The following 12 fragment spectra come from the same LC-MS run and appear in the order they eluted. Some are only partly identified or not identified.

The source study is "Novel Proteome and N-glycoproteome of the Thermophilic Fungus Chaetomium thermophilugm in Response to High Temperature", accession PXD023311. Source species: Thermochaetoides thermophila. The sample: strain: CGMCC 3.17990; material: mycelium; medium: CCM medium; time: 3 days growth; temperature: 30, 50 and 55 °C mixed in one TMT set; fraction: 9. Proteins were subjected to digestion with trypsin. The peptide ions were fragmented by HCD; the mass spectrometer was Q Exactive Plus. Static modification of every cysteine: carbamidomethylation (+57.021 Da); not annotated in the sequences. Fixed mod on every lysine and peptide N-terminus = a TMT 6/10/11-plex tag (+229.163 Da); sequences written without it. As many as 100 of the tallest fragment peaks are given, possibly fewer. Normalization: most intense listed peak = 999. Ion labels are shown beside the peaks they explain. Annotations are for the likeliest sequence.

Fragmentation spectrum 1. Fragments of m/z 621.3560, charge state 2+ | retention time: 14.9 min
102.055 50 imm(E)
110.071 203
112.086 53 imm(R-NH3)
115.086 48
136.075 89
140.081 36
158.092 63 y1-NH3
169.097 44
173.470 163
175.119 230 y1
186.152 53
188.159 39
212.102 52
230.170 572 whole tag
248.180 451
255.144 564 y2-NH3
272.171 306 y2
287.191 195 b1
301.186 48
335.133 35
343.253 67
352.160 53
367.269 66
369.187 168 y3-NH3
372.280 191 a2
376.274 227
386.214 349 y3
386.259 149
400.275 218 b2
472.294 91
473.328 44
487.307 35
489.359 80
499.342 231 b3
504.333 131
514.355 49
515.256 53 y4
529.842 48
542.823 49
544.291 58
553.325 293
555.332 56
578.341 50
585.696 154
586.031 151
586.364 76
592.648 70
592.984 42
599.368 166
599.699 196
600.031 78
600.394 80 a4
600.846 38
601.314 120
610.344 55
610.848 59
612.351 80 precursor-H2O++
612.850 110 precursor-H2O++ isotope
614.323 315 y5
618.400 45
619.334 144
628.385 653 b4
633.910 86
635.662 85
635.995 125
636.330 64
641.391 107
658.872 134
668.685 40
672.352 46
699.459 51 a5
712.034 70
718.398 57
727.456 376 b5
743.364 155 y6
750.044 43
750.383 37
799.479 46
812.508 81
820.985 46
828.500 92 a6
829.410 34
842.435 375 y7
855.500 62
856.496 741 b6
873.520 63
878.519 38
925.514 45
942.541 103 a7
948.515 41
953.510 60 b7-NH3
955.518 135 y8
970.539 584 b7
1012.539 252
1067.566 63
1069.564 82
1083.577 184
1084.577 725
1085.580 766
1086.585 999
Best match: GIVEVENPR [99%]
Modified residues: only the fixed ones; Calculated monoisotopic mass: 1240.6978 Da; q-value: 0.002

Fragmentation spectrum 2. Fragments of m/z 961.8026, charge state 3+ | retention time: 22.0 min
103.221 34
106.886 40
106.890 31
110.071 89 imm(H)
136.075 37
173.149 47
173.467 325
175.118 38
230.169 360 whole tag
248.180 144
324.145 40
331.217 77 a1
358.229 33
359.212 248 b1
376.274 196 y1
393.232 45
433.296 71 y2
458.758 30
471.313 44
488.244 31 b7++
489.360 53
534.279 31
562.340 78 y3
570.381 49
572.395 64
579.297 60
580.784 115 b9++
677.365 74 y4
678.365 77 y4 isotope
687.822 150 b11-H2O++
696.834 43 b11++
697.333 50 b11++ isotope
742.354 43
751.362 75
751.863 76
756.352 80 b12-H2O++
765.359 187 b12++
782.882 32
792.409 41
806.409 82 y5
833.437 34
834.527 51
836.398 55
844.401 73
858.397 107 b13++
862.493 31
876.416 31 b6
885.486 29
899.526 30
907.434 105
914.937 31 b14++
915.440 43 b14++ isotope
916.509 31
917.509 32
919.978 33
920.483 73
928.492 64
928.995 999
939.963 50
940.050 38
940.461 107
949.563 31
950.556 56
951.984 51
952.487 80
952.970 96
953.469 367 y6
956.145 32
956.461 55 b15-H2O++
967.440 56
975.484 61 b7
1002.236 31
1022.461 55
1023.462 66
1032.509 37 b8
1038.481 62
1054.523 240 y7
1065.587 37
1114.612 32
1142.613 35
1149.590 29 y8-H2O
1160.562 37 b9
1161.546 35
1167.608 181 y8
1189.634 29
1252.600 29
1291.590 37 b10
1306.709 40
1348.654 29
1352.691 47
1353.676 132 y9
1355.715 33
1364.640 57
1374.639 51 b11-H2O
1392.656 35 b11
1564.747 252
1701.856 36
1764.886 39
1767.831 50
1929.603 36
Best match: EHGHEGVGQMTHWLTFEDEGK with an M+1 precursor [99%]
Modified residues: only the fixed ones; Calculated monoisotopic mass: 2881.3859 Da; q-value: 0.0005

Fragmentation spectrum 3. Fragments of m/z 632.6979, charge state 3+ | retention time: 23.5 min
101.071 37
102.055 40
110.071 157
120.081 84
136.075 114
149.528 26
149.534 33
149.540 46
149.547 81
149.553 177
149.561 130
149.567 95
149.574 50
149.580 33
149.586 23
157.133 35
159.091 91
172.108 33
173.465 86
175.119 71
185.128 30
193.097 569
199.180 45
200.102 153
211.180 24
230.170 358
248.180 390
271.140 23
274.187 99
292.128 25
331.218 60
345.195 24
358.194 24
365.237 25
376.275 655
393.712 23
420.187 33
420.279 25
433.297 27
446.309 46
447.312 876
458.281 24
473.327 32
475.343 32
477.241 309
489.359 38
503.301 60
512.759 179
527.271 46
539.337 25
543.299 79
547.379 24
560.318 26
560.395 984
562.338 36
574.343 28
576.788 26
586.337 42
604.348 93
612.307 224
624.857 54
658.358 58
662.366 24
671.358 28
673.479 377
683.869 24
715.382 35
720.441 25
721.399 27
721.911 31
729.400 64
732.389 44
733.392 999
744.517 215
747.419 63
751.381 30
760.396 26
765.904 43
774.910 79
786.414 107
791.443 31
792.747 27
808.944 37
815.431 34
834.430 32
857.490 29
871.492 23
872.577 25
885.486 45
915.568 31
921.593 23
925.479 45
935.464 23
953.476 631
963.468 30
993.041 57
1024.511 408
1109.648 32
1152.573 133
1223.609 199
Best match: no confident match

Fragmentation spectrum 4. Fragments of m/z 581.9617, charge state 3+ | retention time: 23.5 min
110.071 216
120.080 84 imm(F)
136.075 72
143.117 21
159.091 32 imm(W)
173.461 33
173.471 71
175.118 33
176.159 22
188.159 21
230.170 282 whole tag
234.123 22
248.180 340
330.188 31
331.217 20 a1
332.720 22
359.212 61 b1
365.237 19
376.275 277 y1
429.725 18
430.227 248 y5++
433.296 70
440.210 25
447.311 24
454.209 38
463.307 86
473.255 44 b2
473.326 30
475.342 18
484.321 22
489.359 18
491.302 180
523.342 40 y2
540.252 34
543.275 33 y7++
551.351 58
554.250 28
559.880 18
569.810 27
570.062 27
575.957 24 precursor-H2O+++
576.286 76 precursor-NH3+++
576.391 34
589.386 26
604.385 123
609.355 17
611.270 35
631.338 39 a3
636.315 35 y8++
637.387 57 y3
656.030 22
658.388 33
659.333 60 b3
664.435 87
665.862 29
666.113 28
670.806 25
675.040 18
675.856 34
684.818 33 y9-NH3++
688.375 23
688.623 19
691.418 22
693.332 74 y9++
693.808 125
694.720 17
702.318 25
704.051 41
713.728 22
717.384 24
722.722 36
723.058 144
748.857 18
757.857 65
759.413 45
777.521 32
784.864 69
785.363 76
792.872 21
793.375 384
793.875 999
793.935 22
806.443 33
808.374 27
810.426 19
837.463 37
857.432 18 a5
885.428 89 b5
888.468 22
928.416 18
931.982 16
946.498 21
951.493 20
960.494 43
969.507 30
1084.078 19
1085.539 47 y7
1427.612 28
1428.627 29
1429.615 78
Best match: ENWPEAENFK and a sodium ion in place of a proton (+21.982 Da), position not fixed by the fragments [90%]

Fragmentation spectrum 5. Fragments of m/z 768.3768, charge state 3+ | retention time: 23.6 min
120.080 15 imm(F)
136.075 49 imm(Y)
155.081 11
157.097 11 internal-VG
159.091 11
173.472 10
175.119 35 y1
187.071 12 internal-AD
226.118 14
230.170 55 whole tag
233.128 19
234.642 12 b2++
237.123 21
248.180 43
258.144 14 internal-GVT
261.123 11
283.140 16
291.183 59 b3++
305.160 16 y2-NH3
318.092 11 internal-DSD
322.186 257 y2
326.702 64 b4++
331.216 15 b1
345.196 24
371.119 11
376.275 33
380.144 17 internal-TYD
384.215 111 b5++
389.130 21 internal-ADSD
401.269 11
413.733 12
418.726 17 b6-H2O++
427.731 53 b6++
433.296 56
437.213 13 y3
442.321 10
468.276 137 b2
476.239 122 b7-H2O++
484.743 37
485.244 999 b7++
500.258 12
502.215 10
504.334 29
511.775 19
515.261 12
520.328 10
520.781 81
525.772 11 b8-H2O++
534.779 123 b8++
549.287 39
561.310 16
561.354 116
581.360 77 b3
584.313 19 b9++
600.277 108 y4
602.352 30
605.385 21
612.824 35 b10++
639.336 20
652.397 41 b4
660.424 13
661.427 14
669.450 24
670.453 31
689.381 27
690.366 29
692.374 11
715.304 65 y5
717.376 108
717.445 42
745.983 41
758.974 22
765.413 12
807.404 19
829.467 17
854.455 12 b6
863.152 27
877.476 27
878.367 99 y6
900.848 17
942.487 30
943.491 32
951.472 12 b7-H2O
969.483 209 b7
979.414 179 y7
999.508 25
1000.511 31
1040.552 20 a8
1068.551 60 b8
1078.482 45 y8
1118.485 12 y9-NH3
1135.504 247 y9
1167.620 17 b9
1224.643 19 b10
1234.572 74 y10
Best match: THLADSDVVGVTYDYDFR with an M+1 precursor [99%]
Modified residues: only the fixed ones; Calculated monoisotopic mass: 2301.1116 Da; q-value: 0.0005

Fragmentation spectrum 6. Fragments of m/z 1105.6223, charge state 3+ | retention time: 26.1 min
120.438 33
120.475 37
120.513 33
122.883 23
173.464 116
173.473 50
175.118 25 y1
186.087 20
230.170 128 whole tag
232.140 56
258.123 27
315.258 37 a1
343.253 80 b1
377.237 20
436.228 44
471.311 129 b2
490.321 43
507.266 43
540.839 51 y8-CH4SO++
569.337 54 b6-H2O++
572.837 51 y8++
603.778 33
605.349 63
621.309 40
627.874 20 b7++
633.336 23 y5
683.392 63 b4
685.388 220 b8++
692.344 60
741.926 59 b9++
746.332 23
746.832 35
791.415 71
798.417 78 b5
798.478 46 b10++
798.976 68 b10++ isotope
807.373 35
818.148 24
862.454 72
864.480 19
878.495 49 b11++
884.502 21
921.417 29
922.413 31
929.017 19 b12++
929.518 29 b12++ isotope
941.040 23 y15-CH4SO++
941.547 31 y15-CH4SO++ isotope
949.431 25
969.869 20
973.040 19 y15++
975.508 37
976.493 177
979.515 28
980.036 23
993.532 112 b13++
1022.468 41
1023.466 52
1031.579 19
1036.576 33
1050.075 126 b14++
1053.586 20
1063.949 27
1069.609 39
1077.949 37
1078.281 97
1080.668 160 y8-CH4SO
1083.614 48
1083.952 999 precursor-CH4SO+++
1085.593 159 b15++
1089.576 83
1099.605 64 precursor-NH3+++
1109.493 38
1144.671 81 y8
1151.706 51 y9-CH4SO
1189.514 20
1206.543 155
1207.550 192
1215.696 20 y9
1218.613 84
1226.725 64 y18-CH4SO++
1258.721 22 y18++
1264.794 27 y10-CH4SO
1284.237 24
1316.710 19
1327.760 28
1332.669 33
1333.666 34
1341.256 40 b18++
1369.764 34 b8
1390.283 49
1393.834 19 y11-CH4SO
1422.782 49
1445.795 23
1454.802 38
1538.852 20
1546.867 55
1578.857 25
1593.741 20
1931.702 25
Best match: IQPDDKVDILCTELAPGKPITM[Oxidation]R with an M+1 precursor [99%]
Modified residues: oxidation on M22; Calculated monoisotopic mass: 3312.8394 Da; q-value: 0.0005

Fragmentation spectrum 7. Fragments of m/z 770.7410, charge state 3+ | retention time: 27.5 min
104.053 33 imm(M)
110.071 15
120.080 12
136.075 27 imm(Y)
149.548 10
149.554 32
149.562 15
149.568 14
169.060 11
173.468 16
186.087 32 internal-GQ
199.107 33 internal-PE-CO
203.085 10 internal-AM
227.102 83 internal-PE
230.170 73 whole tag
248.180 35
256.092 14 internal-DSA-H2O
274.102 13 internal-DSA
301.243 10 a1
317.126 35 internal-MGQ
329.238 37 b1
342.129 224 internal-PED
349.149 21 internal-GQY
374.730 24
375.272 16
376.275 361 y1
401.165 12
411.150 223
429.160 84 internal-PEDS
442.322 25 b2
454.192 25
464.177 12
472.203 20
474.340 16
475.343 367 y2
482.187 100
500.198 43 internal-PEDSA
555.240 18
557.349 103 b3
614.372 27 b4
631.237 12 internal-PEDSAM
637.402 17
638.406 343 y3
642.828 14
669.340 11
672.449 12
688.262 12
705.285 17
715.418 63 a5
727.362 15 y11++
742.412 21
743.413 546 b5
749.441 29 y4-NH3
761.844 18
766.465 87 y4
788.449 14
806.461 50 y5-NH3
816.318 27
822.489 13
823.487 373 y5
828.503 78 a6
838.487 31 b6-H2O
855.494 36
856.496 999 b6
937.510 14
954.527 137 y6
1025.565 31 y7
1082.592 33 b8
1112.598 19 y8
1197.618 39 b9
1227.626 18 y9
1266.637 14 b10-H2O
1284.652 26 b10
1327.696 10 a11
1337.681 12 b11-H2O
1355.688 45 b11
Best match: VLDGEIPEDSAMGQYVK with an M+1 precursor [99%]
Modified residues: only the fixed ones; Calculated monoisotopic mass: 2308.2026 Da; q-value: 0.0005

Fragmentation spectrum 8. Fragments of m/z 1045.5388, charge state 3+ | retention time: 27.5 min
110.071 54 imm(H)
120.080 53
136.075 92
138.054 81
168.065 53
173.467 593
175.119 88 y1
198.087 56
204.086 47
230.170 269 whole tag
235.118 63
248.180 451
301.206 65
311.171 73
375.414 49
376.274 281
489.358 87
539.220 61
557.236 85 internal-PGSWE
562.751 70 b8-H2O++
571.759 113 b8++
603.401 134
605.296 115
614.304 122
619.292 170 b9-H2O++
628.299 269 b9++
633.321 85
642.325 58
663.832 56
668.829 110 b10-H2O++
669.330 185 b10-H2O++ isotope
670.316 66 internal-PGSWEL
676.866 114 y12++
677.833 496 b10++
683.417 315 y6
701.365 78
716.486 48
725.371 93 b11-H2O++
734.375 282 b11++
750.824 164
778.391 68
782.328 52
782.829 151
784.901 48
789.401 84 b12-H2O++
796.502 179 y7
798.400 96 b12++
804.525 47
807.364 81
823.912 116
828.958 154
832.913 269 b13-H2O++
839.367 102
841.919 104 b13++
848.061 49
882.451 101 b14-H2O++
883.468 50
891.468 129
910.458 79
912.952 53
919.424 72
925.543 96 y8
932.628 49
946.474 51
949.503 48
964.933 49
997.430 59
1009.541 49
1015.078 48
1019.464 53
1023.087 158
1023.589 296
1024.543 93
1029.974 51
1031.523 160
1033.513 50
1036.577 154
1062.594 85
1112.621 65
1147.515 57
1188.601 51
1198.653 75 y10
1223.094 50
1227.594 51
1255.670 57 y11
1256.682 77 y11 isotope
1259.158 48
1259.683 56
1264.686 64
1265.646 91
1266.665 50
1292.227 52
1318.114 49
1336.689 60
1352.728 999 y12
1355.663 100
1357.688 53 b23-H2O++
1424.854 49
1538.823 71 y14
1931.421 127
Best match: ECGVHESNIVIQSVPGSWELPIAVQR with an M+1 precursor [90%]
Modified residues: only the fixed ones; Calculated monoisotopic mass: 3132.6229 Da; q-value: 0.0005

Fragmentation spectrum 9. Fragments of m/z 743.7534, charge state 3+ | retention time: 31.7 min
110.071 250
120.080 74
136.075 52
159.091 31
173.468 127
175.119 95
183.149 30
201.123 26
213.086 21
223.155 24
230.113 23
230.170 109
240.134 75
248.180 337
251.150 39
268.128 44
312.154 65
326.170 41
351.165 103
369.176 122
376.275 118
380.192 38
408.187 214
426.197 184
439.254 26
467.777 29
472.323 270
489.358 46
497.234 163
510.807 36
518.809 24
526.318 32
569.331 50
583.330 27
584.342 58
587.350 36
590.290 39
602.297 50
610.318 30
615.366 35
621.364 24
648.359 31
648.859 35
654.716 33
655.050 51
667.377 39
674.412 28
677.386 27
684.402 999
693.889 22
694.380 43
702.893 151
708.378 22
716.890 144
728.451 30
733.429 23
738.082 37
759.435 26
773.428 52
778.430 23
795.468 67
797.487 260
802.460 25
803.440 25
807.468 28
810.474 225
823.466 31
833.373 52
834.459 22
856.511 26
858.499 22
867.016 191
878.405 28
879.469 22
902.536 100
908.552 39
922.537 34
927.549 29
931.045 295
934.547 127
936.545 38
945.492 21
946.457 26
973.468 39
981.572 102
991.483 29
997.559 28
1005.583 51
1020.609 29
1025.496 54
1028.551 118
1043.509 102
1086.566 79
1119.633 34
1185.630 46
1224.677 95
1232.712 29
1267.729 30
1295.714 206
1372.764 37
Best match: no peptide assigned

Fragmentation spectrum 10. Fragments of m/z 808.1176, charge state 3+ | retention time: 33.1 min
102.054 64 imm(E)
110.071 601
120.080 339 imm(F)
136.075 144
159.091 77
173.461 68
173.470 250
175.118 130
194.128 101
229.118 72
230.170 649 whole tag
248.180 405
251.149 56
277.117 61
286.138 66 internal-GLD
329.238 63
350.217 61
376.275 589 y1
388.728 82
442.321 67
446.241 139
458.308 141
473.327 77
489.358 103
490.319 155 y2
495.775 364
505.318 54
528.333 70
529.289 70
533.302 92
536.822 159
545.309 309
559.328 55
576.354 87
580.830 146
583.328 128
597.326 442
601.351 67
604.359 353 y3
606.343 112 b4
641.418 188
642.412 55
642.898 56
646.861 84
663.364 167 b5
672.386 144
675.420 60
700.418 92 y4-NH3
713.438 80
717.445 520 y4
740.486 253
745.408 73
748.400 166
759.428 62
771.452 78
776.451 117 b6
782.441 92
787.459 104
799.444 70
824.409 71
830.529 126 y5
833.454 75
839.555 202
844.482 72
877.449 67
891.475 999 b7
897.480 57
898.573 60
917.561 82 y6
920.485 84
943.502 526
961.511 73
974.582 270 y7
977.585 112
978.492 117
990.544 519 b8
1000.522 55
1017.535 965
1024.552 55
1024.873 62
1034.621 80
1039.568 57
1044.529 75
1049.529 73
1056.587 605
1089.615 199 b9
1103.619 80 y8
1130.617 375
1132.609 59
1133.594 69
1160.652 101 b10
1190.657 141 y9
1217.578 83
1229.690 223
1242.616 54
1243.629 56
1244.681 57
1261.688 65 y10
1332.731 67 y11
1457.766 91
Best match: AFSAGLDVVAASEGSILNNK with an M+1 precursor [99%]
Modified residues: only the fixed ones; Calculated monoisotopic mass: 2420.3317 Da; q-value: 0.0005

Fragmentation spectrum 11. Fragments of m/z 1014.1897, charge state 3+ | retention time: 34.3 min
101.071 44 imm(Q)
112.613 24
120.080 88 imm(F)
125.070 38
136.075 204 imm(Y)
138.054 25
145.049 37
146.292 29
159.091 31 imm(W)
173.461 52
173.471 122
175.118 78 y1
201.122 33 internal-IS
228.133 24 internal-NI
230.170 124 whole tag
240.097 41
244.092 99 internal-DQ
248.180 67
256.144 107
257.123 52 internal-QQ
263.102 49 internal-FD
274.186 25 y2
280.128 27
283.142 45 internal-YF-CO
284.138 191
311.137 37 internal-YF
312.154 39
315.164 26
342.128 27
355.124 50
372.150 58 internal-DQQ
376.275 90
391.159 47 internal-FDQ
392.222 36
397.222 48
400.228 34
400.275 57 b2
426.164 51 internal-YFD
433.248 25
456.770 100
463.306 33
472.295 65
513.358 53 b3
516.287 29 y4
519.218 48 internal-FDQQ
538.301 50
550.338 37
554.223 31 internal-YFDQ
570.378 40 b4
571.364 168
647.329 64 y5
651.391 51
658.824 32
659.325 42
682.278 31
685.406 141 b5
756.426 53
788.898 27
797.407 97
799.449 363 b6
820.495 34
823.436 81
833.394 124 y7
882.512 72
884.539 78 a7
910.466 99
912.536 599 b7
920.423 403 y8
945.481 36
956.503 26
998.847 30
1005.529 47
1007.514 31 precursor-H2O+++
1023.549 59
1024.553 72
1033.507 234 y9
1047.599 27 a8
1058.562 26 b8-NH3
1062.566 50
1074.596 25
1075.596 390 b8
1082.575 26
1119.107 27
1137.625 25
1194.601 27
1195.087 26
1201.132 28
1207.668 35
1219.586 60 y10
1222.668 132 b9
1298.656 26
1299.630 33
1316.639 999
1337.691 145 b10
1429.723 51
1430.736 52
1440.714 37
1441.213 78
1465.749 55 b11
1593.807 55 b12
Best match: AVLGDNIYFDQQIP[Oxidation]WISGEMNQVR with an M+2 precursor [75%] or AVLGDNIYFDQQIPW[Oxidation]ISGEMNQVR with an M+2 precursor [15%]

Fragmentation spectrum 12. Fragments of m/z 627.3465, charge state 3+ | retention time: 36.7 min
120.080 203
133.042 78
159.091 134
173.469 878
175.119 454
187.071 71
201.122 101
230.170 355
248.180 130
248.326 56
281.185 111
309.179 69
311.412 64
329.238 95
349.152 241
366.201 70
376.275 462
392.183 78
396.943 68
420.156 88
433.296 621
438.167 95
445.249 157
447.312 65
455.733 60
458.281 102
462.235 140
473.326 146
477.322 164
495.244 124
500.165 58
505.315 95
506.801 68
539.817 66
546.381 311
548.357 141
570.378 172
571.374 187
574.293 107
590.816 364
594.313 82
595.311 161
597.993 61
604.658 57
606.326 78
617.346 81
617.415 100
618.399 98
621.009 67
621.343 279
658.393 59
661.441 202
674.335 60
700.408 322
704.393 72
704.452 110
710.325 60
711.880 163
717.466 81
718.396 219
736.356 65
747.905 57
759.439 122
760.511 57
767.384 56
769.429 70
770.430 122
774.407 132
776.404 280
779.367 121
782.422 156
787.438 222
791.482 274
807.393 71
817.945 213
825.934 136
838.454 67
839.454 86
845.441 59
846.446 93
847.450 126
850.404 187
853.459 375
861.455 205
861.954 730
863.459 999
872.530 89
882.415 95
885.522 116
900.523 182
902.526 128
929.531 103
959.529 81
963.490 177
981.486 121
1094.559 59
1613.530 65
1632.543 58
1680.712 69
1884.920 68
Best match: no peptide assigned